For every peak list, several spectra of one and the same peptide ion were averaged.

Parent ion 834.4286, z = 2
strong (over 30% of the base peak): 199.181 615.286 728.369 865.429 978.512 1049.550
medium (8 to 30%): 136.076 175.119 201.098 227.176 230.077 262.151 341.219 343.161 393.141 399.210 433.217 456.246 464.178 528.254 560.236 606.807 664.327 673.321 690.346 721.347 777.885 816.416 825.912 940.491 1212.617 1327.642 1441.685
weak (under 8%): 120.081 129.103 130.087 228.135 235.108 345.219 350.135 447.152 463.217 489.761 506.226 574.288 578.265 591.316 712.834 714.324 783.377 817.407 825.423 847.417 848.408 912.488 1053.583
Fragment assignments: 175.12 (y1), 262.15 (y2), 399.21 (y3), 528.25 (y4), 615.29 (y5), 728.37 (y6), 865.43 (y7), 433.22 (y7++), 978.51 (y8), 489.76 (y8++), 1049.55 (y9), 1212.62 (y10), 606.81 (y10++), 1327.64 (y11), 664.33 (y11++), 1441.69 (y12), 721.35 (y12++), 777.89 (y13++), 227.18 (b2), 341.22 (b3), 456.25 (b4), 690.35 (b6), 940.49 (b8), 1053.58 (b9), 847.42 (y7-H2O), 848.41 (y7-NH3), 712.83 (y12-NH3++), 673.32 (b6-NH3), 199.18 (a2), 912.49 (a8), 825.42 (precursor-H2O++), 825.91 (precursor-NH3++), 228.14 (int(IN)), 230.08 (int(ND)), 235.11 (int(YA)), 343.16 (int(IND)), 350.14 (int(DYA)), 393.14 (int(NDY)), 463.22 (int(DYAL)), 464.18 (int(NDYA)), 506.23 (int(INDY)), 136.08 (imm. Y)
Match: IINDYALHLSEHSR
Estimated confidence: firm
Formula: C73H114N22O23
Theoretical neutral mass: 1666.8427 Da
Bond coverage: 13 of 13
Order not fixed by the main ion series: none

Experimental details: Organism: Escherichia coli. Fragmentation method: HCD.